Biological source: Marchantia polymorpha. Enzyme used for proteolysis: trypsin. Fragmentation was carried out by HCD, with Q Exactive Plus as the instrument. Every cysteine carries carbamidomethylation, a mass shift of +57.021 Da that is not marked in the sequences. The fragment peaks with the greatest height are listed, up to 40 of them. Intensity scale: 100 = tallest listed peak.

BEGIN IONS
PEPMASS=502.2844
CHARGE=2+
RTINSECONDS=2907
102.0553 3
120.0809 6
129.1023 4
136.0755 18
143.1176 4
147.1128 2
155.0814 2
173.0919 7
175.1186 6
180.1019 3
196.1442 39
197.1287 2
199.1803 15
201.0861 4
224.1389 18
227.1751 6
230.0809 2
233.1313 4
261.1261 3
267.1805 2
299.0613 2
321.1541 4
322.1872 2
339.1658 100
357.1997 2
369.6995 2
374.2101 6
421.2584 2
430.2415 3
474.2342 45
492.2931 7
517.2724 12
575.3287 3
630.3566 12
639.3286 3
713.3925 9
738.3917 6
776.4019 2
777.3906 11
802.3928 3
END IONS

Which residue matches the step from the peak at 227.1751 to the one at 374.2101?
Difference 147.0350, in line with methionine (M) with oxidation (residue mass 147.0354).

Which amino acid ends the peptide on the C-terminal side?
That is arginine (R).

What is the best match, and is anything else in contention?
IIM[Oxidation]ISASPR (very high)

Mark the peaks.
199.18: a_2
517.27: y_5
630.36: y_6
777.39: y_7
713.39: y_7-CH4SO
374.21: b_3
227.18: b_2
175.12: y_1
430.24: y_4

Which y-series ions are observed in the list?
y1, y4, y5, y6 and y7.

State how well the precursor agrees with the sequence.
The calculated value is m/z 502.2839, and the resulting error is +1.0 ppm.

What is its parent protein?
AB hydrolase-1 domain-containing protein (AXG93_1817s1020, A0A176VJW5), residues 114 to 122.

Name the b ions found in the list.
b2 and b3.